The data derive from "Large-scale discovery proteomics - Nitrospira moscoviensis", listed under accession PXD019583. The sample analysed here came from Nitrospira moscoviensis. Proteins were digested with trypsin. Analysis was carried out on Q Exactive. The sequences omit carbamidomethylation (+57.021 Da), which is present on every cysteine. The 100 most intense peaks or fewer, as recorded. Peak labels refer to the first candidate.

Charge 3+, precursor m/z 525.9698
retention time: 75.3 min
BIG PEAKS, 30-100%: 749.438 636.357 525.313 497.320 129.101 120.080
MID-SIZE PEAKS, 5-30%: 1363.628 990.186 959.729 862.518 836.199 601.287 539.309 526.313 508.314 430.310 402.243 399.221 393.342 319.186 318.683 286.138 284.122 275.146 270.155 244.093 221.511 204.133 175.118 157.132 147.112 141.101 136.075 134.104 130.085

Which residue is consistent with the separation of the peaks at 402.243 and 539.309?
The gap is 137.066, which matches histidine (H), residue mass 137.059.

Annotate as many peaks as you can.
y1 (175.118); y4 (402.243); y5 (539.309); y5^2 (270.155); y6 (636.357); y6^2 (318.683); y7 (749.438); y8 (862.518); b6 (601.287); int ADG (244.093); int PAD (284.122); int DGL (286.138); int DGLL (399.221); immonium F (120.080); y6^2 13C (319.186)

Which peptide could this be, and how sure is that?
FPADGLLLLPHGVAR (confidence 99%)

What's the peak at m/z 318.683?
m/z 318.683: y6^2, the last 6 residues (PHGVAR), charge 2+.

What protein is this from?
Transmembrane protein (NITMOv2_0427, A0A0K2G7D0), residues 56 to 70.